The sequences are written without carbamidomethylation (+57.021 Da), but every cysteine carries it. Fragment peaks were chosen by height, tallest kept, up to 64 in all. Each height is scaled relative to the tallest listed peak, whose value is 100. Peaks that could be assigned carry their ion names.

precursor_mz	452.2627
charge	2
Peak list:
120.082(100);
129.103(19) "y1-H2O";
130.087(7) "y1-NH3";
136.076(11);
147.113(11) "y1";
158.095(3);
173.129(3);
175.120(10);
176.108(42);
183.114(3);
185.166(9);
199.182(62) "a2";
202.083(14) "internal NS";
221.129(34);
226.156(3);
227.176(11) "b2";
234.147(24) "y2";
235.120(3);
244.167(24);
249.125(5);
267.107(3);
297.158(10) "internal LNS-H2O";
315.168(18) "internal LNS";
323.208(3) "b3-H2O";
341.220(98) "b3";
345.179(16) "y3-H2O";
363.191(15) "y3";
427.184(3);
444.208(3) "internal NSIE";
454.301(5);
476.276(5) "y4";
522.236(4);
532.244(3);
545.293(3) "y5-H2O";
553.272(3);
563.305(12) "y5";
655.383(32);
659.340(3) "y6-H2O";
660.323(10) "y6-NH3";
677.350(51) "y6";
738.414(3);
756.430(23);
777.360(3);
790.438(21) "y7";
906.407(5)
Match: LLNSIESK
ID confidence: near certain, 99%
Modified residues: none
Molecular formula: C39H70N10O14
Calculated monoisotopic mass: 902.5073 Da
Bond coverage: 7 of 7
Measured neutral mass: 902.511 Da

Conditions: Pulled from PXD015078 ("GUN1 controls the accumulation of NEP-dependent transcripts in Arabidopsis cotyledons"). The sample derives from Arabidopsis thaliana. Sample conditions: strain: Col-0; genotype: wild type; material: seedlings (cotyledons); treatment: none (no lincomycin); time: 6 days after sowing; extract: soluble protein fraction. Protease: trypsin. The peptides were measured on Q Exactive.